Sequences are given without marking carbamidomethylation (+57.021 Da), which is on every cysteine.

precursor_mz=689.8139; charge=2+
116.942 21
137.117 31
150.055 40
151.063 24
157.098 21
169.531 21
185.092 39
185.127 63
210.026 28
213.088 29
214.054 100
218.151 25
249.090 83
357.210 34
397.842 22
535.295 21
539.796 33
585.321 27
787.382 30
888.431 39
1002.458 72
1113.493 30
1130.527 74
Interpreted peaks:
185.127: y1 +R[Label:13C(6)15N(4)]
357.210: y3 +TA
585.321: y5 +LD
787.382: y7 +SD
888.431: y8 +T
1002.458: y9 +N
1130.527: y10 +Q
249.090: b2 +TM[Oxidation]
1113.493: y10-NH3
185.092: b2-CH4SO
Leading candidate: TM[Oxidation]QNTSDLDTAR[Label:13C(6)15N(4)]
Match confidence: very high
Formula: C46[13C]6H89N13[15N]4O24S; Calculated mass: 1377.6070 Da; Explained intensity: 54%; Bonds covered: 7 of 11; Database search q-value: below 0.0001; Measured neutral mass: 1377.613 Da

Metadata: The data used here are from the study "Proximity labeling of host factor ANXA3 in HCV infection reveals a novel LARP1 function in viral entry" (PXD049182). Experimental condition: organism: Homo sapiens; hepatitis C virus; strain: Huh7.5; material: cell lysate streptavidin pull-down; extract: biotinylated proteins, streptavidin enrichment, in-gel trypsin digest. The enzyme used for digestion was trypsin. The instrument in this experiment was Q Exactive; ions were fragmented by HCD.